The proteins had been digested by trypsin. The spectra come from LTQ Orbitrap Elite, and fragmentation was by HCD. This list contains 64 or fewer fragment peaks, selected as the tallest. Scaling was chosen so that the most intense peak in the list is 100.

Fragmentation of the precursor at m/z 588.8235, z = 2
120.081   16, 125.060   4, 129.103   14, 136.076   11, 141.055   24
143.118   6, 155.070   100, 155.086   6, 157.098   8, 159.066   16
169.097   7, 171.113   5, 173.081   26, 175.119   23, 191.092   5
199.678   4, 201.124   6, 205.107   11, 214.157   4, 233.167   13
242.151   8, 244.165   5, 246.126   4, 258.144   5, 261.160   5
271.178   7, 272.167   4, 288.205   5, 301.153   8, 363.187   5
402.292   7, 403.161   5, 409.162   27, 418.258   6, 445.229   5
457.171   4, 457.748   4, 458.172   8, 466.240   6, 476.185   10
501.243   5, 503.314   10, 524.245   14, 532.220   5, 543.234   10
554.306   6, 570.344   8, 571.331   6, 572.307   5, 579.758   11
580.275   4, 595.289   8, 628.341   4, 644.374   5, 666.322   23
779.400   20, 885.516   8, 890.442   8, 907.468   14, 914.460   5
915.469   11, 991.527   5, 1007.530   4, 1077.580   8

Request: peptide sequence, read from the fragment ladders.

The precursor at m/z 588.8235, charge 2+, has a neutral mass of 1175.632 Da.

Take water plus a proton (19.018) as the start and read the y series from the C-terminus:
y1 175.119: +156.101 = R
y3 466.240: +291.121 = a gap that may be Q + Y (this step gives no order)
y4 595.289: +129.049 = E
y5 666.322: +71.033 = A
y6 779.400: +113.078 = L/I
y7 907.468: +128.068 = Q
y9 1077.580: +170.112 = a gap that may be A + V, or G + L/I (this step gives no order)
From: last y ion; to: whole peptide (MH+); difference: 99.06 = V

These singly charged ions give only part of the sequence: V(170.112 Da)QLAE(291.121 Da)R. Any L could be I.

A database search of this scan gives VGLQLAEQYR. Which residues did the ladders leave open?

The gap of 170.112 is GL, calculated 170.106.
The gap of 291.121 is QY, calculated 291.122.
The peptide's calculated mass is 1175.630 Da.

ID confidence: confident, 99%
Peak annotations: 666.322 [y5]; 175.119 [y1]; 779.400 [y6]; 907.468 [y7]; 129.103 [a2]; 136.076 [Imm-Y]; 595.289 [y4]; 1077.580 [y9]; 890.442 [y7-NH3]; 157.098 [b2]; 466.240 [y3]; 445.229 [y7-H2O++]